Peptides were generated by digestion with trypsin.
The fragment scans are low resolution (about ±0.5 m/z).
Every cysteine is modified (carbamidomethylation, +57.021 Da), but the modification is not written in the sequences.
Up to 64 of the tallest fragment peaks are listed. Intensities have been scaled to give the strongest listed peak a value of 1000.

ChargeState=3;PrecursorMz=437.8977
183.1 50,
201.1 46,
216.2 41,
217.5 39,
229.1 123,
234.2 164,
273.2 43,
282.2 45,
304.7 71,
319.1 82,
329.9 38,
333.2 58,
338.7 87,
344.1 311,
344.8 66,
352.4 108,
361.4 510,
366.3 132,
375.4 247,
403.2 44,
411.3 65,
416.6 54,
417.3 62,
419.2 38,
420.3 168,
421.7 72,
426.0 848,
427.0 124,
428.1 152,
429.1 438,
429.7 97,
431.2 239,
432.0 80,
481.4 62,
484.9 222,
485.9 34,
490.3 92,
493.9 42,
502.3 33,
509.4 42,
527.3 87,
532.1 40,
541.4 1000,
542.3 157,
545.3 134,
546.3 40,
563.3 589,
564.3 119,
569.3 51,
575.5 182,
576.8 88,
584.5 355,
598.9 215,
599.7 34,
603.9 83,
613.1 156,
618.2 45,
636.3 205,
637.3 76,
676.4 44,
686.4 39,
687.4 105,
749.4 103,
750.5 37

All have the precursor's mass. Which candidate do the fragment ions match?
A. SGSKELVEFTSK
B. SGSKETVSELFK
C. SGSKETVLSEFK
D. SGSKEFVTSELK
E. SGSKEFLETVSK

E, namely SGSKEFLETVSK.

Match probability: 99%
Annotated peaks: 216.2 -> y2-H2O, 234.2 -> y2, 319.1 -> b6++, 333.2 -> y3, 338.7 -> y6++, 366.3 -> b7-H2O++, 375.4 -> b7++, 417.3 -> y4-NH3, 490.3 -> b9++, 545.3 -> y5-H2O, 563.3 -> y5, 564.3 -> y5 M+1, 584.5 -> y10++, 613.1 -> y11++, 636.3 -> b6, 637.3 -> b6 M+1, 676.4 -> y6, 749.4 -> b7, 750.5 -> b7 M+1